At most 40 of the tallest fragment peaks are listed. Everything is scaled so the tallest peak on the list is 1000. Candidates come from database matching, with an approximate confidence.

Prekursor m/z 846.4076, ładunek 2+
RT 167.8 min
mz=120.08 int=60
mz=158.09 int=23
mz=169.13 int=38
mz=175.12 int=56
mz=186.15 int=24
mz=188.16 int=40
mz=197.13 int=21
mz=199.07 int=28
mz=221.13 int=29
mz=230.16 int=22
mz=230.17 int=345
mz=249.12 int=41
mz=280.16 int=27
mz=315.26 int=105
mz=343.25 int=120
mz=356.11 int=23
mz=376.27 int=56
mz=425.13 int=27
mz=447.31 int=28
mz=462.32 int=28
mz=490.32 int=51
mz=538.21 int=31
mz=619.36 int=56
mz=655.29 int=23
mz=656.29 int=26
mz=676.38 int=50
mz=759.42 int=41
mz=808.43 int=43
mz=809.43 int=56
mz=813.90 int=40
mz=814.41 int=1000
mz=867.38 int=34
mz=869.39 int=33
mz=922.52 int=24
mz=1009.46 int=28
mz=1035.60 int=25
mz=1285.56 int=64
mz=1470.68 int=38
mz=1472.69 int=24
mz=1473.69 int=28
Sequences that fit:
* (tmt)-IFEGM(ox)PVTFTC(mmts)R (confident)
Mass error: -4.6 ppm; Bonds covered: 6 of 11; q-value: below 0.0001; Order taken from the database: P6-C11
Peak assignments:
* 814.41 = precursor-CH4SO++
* 230.17 = tag ion
* 343.25 = b1
* 315.26 = a1
* 1285.56 = y11-CH4SO
* 120.08 = F immonium
* 175.12 = y1
* 619.36 = b3
* 490.32 = b2
* 676.38 = b4
* 759.42 = b5-CH4SO
* 869.39 = y7
* 462.32 = a2
* 1009.46 = y9-CH4SO
* 158.09 = y1-NH3

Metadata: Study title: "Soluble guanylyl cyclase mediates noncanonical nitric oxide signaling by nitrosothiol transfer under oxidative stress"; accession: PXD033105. The study covers Mus musculus and Rattus norvegicus. The proteins underwent trypsin digestion. Acquisition instrument: Q Exactive HF.